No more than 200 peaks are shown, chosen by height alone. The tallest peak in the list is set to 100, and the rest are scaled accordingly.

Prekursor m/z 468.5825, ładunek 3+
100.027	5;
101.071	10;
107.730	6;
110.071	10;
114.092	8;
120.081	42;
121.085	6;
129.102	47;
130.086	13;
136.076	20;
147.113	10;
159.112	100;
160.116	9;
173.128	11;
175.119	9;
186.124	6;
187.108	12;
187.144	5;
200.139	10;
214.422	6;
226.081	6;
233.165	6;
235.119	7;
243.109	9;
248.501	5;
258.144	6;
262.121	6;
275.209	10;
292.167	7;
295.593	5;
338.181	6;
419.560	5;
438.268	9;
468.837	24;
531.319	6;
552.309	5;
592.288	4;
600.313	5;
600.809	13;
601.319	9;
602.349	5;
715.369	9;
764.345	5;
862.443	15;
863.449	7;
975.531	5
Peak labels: 147.113 -> y1 +K; 275.209 -> y2 +K; 438.268 -> y3 +Y; 715.369 -> y5 +NY; 862.443 -> y6 +F; 975.531 -> y7 +I; 187.108 -> b2 +SV; 129.102 -> y1-H2O; 130.086 -> y1-NH3; 600.809 -> y9-NH3(2+); 159.112 -> a2; 243.109 -> internal-QN; 262.121 -> internal-FN; 292.167 -> internal-YK; 101.071 -> imm Q; 120.081 -> imm F; 136.076 -> imm Y; 121.085 -> imm F 13C; 160.116 -> a2 13C; 863.449 -> y6 13C
Leading candidate: SVQNIFNYYKK
Match confidence: very high
Other candidates: n/a
PTMs: none; Molecular formula: C66H98N16O18; Precursor error: +0.8 ppm; Explained intensity: 66%; Cleavages seen: 7 of 10; From protein: Transaldolase (ASPBRDRAFT_175619, A0A1L9ULK4); Position in protein: 206-216; Species: Aspergillus brasiliensis; Observed mass: 1402.726 Da; Order taken from the database: S1-V2, Q3-N4, N7-Y8

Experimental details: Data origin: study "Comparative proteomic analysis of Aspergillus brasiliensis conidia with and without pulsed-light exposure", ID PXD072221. Sample origin: Aspergillus brasiliensis CBS 101740. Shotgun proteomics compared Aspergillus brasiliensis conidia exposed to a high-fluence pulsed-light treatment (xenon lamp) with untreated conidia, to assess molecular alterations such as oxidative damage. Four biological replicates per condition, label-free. Conditions of this sample: strain: CBS 101740; material: conidia; treatment: pulsed light; dose: 1.24 J/cm2. Cleaved with trypsin. Recorded on Q Exactive HF.